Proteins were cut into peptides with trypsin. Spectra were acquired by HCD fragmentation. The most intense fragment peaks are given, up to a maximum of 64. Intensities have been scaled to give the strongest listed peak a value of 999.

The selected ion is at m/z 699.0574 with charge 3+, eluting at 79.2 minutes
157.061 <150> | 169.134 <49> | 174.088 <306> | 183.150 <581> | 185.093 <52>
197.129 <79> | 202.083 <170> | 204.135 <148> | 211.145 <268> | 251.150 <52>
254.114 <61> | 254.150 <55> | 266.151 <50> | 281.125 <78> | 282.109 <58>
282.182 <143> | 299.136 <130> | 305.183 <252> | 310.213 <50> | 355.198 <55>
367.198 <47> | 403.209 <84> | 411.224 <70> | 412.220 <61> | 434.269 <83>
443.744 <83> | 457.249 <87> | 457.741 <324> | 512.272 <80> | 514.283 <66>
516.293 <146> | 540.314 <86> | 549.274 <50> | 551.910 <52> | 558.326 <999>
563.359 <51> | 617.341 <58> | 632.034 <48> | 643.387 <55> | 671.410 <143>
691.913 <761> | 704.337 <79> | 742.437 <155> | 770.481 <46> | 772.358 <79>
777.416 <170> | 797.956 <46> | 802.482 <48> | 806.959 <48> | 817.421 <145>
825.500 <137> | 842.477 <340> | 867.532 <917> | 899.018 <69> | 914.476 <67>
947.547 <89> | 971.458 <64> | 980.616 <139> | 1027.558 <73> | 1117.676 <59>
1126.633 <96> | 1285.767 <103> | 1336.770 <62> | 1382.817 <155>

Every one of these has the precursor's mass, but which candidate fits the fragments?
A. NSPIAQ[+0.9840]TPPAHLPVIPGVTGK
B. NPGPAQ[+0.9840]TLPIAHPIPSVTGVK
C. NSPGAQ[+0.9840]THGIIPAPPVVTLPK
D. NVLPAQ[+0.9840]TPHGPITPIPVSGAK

NSPIAQ[+0.9840]TPPAHLPVIPGVTGK, labeled A.

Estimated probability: 99%
Ions assigned:
204.135	y2 +GK
305.183	y3 +T
558.326	y6 +PGV
671.410	y7 +I
770.481	y8 +V
867.532	y9 +P
434.269	y9(2+)
980.616	y10 +L
1117.676	y11 +H
1285.767	y13 +PA
643.387	y13(2+)
1382.817	y14 +P
691.913	y14(2+)
742.437	y15(2+) +T
806.959	y16(2+) +Q[+0.9840]
842.477	y17(2+) +A
899.018	y18(2+) +I
947.547	y19(2+) +P
632.034	y19(3+)
202.083	b2 +NS
299.136	b3 +P
412.220	b4 +I
540.314	y6-18
797.956	y16-18(2+)
281.125	b3-18
282.109	b3-17
549.274	b11-18(2+)
174.088	a2
169.134	int PV-28
183.150	int PI-28
185.093	int SP
197.129	int PV
211.145	int PI
251.150	int HL
254.150	int PGV
266.151	int PPA
282.182	int PIA
310.213	int LPV
355.198	int PGVT
367.198	int TPPA
403.209	int PPAH
411.224	int PIAQ[+0.9840]
512.272	int PIAQ[+0.9840]T
516.293	int PPAHL
563.359	int PVIPGV